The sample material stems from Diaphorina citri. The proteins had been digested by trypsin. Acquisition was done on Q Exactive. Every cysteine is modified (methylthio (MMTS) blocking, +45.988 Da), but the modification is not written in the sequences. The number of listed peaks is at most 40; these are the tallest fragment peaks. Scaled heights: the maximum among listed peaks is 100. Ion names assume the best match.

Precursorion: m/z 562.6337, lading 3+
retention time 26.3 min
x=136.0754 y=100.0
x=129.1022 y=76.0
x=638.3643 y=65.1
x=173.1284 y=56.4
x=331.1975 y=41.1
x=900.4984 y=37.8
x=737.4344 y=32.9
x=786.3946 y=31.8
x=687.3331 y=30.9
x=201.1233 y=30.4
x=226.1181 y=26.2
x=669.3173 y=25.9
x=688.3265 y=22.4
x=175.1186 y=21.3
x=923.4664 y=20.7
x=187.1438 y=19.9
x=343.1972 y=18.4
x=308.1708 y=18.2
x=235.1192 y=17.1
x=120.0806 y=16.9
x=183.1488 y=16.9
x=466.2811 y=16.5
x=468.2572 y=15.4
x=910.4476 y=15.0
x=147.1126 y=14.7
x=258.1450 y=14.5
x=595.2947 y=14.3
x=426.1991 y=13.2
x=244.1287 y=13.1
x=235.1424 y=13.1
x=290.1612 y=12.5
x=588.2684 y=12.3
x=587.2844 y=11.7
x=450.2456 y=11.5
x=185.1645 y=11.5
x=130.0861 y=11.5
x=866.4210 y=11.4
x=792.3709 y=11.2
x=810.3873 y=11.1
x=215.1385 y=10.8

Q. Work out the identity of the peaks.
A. 129.1022 y1-H2O, 130.0861 y1-NH3, 136.0754 immonium Y, 147.1126 y1, 173.1284 int. TV-CO, 201.1233 int. TV, 226.1181 b2-H2O, 235.1192 int. HP, 244.1287 b2, 308.1708 int. GIH, 331.1975 y3, 343.1972 b3, 450.2456 y4-H2O, 468.2572 y4, 638.3643 y6, 669.3173 b7-H2O, 687.3331 b7, 737.4344 y7, 786.3946 b8, 900.4984 y8

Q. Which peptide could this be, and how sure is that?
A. DKVN[Deamidated]GATVYVGIHPSK
Probability: 90%
Alternative assignments: -

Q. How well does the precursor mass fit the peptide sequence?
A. The calculated value is m/z 562.6334, and the resulting error is +0.5 ppm.

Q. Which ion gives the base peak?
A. The peak at m/z 136.0754 is immonium Y: the immonium ion of tyrosine.

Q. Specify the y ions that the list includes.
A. y1, y3, y4, y6, y7 and y8.

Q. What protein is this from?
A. 60S ribosomal protein L26 (LOC103522681, Q0PY02), residues 88 to 103; it is shared, with other genes numbering 1.